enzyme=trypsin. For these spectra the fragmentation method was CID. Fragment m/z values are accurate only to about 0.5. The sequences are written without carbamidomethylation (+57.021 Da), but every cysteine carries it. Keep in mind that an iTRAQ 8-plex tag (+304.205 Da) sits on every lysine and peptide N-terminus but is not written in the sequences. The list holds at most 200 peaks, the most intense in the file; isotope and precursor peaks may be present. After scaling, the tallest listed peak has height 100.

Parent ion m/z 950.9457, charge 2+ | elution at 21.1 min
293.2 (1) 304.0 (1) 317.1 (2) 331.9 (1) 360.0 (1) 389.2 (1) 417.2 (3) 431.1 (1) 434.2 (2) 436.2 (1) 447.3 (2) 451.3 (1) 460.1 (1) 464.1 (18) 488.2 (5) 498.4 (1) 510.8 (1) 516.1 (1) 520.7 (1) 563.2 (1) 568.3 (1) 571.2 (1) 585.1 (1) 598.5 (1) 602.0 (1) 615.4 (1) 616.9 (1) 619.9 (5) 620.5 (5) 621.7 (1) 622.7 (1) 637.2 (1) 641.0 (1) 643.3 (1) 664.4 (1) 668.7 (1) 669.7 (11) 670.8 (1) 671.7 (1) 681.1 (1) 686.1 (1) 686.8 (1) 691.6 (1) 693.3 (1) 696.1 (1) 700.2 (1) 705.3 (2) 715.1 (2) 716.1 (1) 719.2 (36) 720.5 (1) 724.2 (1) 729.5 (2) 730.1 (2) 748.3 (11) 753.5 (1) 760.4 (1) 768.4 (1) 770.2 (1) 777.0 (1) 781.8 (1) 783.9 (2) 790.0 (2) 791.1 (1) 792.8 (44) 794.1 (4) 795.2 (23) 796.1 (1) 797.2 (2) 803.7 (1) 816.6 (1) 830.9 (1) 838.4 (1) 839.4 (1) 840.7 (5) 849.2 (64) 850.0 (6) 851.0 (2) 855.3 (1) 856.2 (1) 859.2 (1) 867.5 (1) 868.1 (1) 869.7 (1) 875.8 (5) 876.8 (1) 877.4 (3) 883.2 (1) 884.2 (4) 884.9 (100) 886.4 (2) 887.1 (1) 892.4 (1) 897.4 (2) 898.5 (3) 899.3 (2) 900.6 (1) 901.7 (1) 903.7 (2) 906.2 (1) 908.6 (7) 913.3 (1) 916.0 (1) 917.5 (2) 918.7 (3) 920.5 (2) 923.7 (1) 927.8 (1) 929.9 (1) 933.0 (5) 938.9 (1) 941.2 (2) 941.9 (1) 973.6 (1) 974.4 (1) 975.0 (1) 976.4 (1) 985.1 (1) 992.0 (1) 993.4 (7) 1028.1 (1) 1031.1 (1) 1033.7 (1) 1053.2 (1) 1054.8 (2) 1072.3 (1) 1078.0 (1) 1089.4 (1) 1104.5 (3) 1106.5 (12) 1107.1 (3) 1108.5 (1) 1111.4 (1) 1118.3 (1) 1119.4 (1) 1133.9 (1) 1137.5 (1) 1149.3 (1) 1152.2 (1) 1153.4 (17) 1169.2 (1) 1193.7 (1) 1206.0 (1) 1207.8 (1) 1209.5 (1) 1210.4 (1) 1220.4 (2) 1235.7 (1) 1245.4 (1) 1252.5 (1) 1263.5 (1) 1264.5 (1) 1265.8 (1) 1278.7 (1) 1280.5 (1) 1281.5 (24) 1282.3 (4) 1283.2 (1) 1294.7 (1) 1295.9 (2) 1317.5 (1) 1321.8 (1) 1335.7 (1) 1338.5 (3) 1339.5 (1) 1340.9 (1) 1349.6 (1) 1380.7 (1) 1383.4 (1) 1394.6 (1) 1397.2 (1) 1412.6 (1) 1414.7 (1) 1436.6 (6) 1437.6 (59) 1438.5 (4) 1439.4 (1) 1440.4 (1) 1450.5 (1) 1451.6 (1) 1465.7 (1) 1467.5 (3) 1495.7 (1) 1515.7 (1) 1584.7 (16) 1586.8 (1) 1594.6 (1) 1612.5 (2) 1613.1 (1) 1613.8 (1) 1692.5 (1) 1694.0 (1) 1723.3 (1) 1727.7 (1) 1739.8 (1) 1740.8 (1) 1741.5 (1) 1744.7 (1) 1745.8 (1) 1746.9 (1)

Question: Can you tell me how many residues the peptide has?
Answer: The peptide has 15 residues.

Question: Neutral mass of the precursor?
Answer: Result 1899.877 Da; calc: (m/z − 1.00728) × 2.

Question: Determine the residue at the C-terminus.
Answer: That is asparagine (N).

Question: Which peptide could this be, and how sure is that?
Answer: ECSNPTCGAGVFLAN (confidence 99%)

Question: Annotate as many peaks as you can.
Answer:
y3: 317.1
y4: 464.1
y8: 748.3
y11: 1106.5
y14: 1467.5
b1: 434.2
b4: 795.2
b6: 993.4
b7: 1153.4
b9: 1281.5
b10: 1338.5
b11: 1437.6
b12: 1584.7
b4 isotope: 796.1
b9 isotope: 1282.3
b10 isotope: 1339.5
b11 isotope: 1438.5

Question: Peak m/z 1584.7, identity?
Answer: The ion at m/z 1584.7 is b12, corresponding to the first 12 residues (ECSNPTCGAGVF), charge 1+.

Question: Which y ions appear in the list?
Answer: y3, y4, y8, y11 and y14.

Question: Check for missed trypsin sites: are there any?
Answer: Zero.

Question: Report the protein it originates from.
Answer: Ubiquitin-ribosomal protein eS31 fusion protein (RPS31, P05759), residues 120 to 134.